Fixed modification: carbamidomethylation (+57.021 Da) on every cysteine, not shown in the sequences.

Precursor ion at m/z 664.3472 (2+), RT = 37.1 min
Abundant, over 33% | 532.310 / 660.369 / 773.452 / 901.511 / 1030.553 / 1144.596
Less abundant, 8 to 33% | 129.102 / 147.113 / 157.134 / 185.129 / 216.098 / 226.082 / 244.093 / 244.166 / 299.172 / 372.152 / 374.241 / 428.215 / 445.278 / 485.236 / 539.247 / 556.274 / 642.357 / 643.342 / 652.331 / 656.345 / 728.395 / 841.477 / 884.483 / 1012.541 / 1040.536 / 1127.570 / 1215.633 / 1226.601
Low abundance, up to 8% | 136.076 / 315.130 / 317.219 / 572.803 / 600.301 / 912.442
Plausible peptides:
  DENKIDGVNVPK [good, 90%]
Precursor error: +1.4 ppm
Share of listed intensity explained: 11%
Bond coverage: 4 of 11
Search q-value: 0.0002
Protein: Eukaryotic translation initiation factor 4B (Eif4b, G3IH96)
Residues: 531-542
Protein's organism: Cricetulus griseus
Observed mass: 1326.680 Da
Order not shown by the fragments: D1-K4, D6-V10
Ions assigned: {"y1": 147.113, "y2": 244.166, "y7": 728.395, "y8": 841.477, "b5": 600.301, "y1-H2O": 129.102}
Likely co-fragmented peptide: LANEQIQSAGGLK/2 at m/z 664.86, with b2 185.129, b3 299.172, y3 317.219, y4 374.241, b4 428.215, y5 445.278, y6 532.310, b5 556.274, y7 660.369, y8 773.452, y9 901.511, y10 1030.553, y11 1144.596, y12 1215.633

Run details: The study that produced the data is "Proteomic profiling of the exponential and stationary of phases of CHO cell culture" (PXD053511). Species sampled: Cricetulus griseus. Experimental condition: strain: CHO-K1GS (non-antibody producing); material: cell pellet; medium: CD FortiCHO with 4 mM L-glutamine; treatment: cycloheximide before harvest; dose: 100 µg/ml for 5 min; time: 96 h (exponential phase). For digestion, trypsin was used. Mass spectrometer: Orbitrap Eclipse. Fragmentation method: HCD.